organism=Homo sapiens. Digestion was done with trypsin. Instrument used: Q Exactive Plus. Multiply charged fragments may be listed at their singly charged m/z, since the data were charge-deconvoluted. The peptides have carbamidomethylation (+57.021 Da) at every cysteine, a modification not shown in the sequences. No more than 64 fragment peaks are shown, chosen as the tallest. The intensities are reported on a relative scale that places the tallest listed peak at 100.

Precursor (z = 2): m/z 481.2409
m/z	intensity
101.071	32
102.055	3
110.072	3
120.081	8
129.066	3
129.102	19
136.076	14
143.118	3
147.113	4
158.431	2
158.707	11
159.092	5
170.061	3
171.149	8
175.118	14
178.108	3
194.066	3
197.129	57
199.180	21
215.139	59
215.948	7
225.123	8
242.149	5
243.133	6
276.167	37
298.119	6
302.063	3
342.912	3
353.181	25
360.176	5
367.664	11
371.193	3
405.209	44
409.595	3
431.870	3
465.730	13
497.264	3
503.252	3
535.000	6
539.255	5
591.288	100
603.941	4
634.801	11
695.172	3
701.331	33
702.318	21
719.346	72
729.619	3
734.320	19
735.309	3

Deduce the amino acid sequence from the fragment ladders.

The 2+ precursor at m/z 481.2409 corresponds to a neutral mass of 960.467 Da.

y ladder (C-terminus first), start = water + proton (19.018):
y1 175.118: +156.100 = R
y2 276.167: +101.049 = T
y3 405.209: +129.042 = E
y4 591.288: +186.079 = W
y5 719.346: +128.058 = Q
MH+ - last y ion: 242.13 = a gap that may be E + L/I, or K + N (this step gives no order)

The b ladder begins at 1.007 (a proton) and is read from the N-terminus:
b2 243.133: +242.126 = a gap that may be E + L/I, or K + N (this step gives no order)
b3 371.193: +128.060 = Q

Partial sequence: {242.126}QWETR.

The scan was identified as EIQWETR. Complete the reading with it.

242.126: EI, 242.127 by calculation
Whole peptide: calculated 960.466 Da, measured 960.467.

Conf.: 99%
Matched peaks:
101.07: Imm-Q
102.06: a1
159.09: Imm-W
175.12: y1
215.14: a2
225.12: b2-H2O
242.15: internal-IQ
243.13: b2
276.17: y2
353.18: b3-H2O
360.18: y5 2+
371.19: b3
405.21: y3
539.26: b4-H2O
591.29: y4
701.33: y5-H2O
702.32: y5-NH3
719.35: y5